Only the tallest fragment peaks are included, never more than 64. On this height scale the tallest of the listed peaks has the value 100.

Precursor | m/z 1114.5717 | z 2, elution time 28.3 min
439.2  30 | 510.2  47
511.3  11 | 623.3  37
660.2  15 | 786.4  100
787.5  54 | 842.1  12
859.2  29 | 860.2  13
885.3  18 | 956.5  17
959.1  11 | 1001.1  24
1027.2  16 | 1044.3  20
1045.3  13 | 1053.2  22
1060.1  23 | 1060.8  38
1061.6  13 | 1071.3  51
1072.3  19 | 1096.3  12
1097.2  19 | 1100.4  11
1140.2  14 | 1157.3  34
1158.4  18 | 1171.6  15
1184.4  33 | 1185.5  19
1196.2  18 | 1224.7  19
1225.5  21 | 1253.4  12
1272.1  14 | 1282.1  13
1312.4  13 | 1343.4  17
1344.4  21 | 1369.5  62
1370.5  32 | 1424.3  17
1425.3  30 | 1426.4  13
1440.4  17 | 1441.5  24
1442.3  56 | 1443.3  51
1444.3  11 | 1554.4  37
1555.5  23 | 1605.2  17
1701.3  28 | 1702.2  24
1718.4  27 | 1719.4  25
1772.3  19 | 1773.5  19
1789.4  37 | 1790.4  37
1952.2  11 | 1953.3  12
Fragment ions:
439.2 y3
510.2 y4
623.3 y5
786.4 y6
885.3 y7
956.5 y8
1071.3 y9
1184.4 y10
1312.4 y11
1369.5 y12
1440.4 y13
1554.4 y14
1001.1 y18^2
859.2 b8
1044.3 b10
1157.3 b11
1343.4 b13
1442.3 b14
842.1 b8-NH3
1027.2 b10-NH3
511.3 y4 isotope
787.5 y6 isotope
860.2 b8 isotope
1045.3 b10 isotope
1072.3 y9 isotope
1158.4 b11 isotope
1185.5 y10 isotope
1370.5 y12 isotope
1443.3 b14 isotope
1555.5 y14 isotope
Best hit: VQLDAFNAGQIDAVYLAYTR
ID confidence: 99%
Other candidates: none
Modified residues: none
Formula: C101H154N26O31
Monoisotopic mass: 2227.1273 Da
Precursor mass error: +0.7 ppm
Backbone bonds with an ion: 13 of 19
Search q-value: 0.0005
Neutral mass: 2227.129 Da

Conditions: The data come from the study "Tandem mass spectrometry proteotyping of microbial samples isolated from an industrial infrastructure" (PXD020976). Proteolysis was carried out with trypsin. MS/MS acquired on LTQ Orbitrap. The fragment scans are low resolution (about ±0.5 m/z).